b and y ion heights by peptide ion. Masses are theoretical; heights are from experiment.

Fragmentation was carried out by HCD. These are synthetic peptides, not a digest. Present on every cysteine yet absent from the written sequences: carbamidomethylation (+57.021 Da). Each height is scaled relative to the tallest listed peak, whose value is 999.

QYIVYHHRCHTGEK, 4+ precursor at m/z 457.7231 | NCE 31
(147.1128, 273) y1;(217.6159, 25) y4^2+;(276.1554, 33) y2;(333.1768, 110) y3;(342.1629, 121) y8^3+;(387.8492, 462) y9^3+;(405.2133, 19) b3;(434.2245, 200) y4;(442.2036, 659) y10^3+;(444.2112, 193) y7^2+
(475.2264, 976) y11^3+;(512.7407, 999) y8^2+;(512.9211, 513) y12^3+;(561.2599, 233) b13^3+;(567.2756, 73) y13^3+;(571.2834, 57) y5;(581.2701, 846) y9^2+;(662.8018, 918) y10^2+;(712.3360, 592) y11^2+;(731.3141, 39) y6
(768.8781, 80) y12^2+;(887.4152, 51) y7;(1024.4741, 73) y8

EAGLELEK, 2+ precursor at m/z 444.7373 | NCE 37
(147.1128, 999) y1;(201.0870, 88) b2;(276.1554, 924) y2;(316.1867, 50) y5^2+;(371.1925, 74) b4;(380.2160, 4) y7^2+;(389.2395, 848) y3;(518.2820, 991) y4;(631.3661, 138) y5;(688.3876, 520) y6
(759.4247, 65) y7

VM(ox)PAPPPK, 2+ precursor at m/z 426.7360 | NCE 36
(147.1128, 41) y1;(219.6392, 16) y4^2+;(244.1656, 235) y2;(247.1111, 62) b2;(303.6841, 16) y6^2+;(341.2183, 671) y3;(344.1638, 13) b3;(377.2018, 4) y7^2+;(415.2010, 38) b4;(438.2711, 999) y4
(509.3082, 54) y5;(512.2537, 8) b5;(606.3610, 86) y6;(753.3964, 4) y7

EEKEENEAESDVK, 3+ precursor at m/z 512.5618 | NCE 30
(147.1128, 238) y1;(246.1812, 623) y2;(259.0925, 39) b2;(324.6636, 59) y6^2+;(361.2082, 84) y3;(389.1849, 21) y7^2+;(444.6827, 30) b7^2+;(448.2402, 560) y4;(480.2013, 136) b8^2+;(516.2300, 24) b4
(577.2828, 999) y5;(639.2964, 115) y11^2+;(645.2726, 56) b5;(648.3199, 829) y6;(703.8177, 58) y12^2+;(777.3625, 139) y7;(888.3582, 39) b7;(891.4054, 29) y8

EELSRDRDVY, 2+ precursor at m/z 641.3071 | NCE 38
(182.0812, 199) y1;(259.0925, 300) b2;(281.1496, 29) y2;(308.1585, 16) b5^2+;(365.6719, 3) b6^2+;(412.2065, 22) y6^2+;(443.7225, 158) b7^2+;(455.7225, 37) y7^2+;(459.2086, 5) b4;(501.2360, 999) b8^2+
(512.2645, 254) y8^2+;(550.7702, 204) b9^2+;(552.2776, 197) y4;(576.7858, 144) y9^2+;(615.3097, 38) b5;(667.3046, 102) y5;(730.3366, 169) b6;(823.4057, 9) y6;(886.4377, 5) b7;(910.4377, 7) y7
(1023.5218, 4) y8

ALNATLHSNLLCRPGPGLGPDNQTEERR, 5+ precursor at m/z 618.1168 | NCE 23
(166.1137, 61) y2^2+;(175.1190, 15) y1;(185.1284, 523) b2;(230.6350, 24) y3^2+;(299.1714, 112) b3;(370.2085, 26) b4;(382.1829, 7) y9^3+;(401.1901, 14) y10^3+;(409.7094, 6) y6^2+;(438.8847, 8) y11^3+
(466.7309, 129) y7^2+;(471.2562, 6) b5;(518.2827, 8) b10^2+;(572.7707, 12) y9^2+;(593.6346, 12) y16^3+;(601.2814, 34) y10^2+;(646.9781, 180) y17^3+;(654.8401, 90) b12^2+;(684.6729, 167) y18^3+;(690.3529, 8) y5
(722.3675, 999) y19^3+;(760.3818, 70) y20^3+;(789.3925, 242) y21^3+;(811.8977, 34) y15^2+;(818.4115, 7) y6;(835.0788, 173) y22^3+;(872.7735, 85) y23^3+;(906.4561, 48) y24^3+;(968.1494, 6) y26^3+;(1035.5582, 10) b10

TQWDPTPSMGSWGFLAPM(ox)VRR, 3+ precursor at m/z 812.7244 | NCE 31
(175.1190, 159) y1;(230.1135, 723) b2;(337.6920, 20) y5^2+;(416.1928, 56) b3;(531.2198, 62) b4;(696.8639, 35) y12^2+;(745.4138, 29) y6;(762.3842, 46) y13^2+;(805.9001, 33) y14^2+;(854.4265, 282) y15^2+
(904.9504, 35) y16^2+;(953.4767, 999) y17^2+;(1010.9902, 114) y18^2+;(1104.0299, 191) y19^2+

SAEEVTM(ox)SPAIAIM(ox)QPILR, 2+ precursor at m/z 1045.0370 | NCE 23
(175.1190, 177) y1;(288.1190, 34) b3;(288.2030, 78) y2;(417.1616, 173) b4;(498.3398, 371) y4;(516.2300, 280) b5;(617.2777, 170) b6;(619.8681, 18) y11^2+;(626.3984, 198) y5;(736.9018, 34) y13^2+
(764.3131, 250) b7;(773.4338, 441) y6;(787.4257, 181) y14^2+;(836.9598, 179) y15^2+;(851.3452, 534) b8;(886.5179, 360) y7;(901.4811, 89) y16^2+;(957.5550, 931) y8;(966.0024, 55) y17^2+;(1019.4350, 101) b10
(1070.6390, 154) y9;(1132.5190, 448) b11;(1141.6761, 54) y10;(1203.5562, 170) b12;(1238.7289, 999) y11;(1316.6403, 132) b13;(1325.7610, 541) y12;(1463.6757, 56) b14;(1472.7964, 156) y13;(1573.8440, 276) y14
(1591.7343, 81) b15;(1672.9125, 14) y15;(1914.9551, 12) b18

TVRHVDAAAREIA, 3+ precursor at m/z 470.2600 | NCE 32
(201.1234, 37) b2;(203.1390, 16) y2;(247.6453, 199) b4^2+;(297.1795, 108) b5^2+;(315.6821, 10) y6^2+;(354.6930, 999) b6^2+;(357.2245, 173) b3;(390.2116, 222) b7^2+;(425.7301, 74) b8^2+;(461.2487, 16) b9^2+
(488.2827, 63) y4;(494.2834, 815) b4;(526.7778, 28) y10^2+;(539.2993, 28) b10^2+;(559.3198, 331) y5;(593.3518, 42) b5;(603.8206, 199) b11^2+;(604.8284, 276) y11^2+;(630.3569, 402) y6;(654.3625, 114) y12^2+
(660.3625, 52) b12^2+;(701.3940, 542) y7;(708.3787, 84) b6;(779.4158, 27) b7;(816.4210, 539) y8;(850.4530, 10) b8;(915.4894, 38) y9;(1052.5483, 6) y10

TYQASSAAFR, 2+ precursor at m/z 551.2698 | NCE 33
(175.1190, 120) y1;(265.1183, 206) b2;(319.6665, 17) y6^2+;(322.1874, 72) y2;(393.1768, 114) b3;(393.2245, 112) y3;(419.2143, 25) y8^2+;(464.2616, 130) y4;(500.7460, 7) y9^2+;(551.2936, 338) y5
(638.3256, 600) y6;(709.3628, 993) y7;(837.4213, 999) y8;(1000.4847, 17) y9

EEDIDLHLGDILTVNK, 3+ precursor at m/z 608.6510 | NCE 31
(147.1128, 278) y1;(259.0925, 104) b2;(261.1557, 837) y2;(360.2242, 298) y3;(374.1194, 41) b3;(461.2718, 618) y4;(555.3193, 631) y10^2+;(569.2566, 40) b10^2+;(574.3559, 438) y5;(611.8613, 298) y11^2+
(669.3748, 999) y12^2+;(687.4399, 159) y6;(725.9169, 266) y13^2+;(783.4303, 505) y14^2+;(802.4669, 109) y7;(847.9516, 70) y15^2+;(859.4883, 735) y8;(972.5724, 463) y9;(1109.6313, 121) y10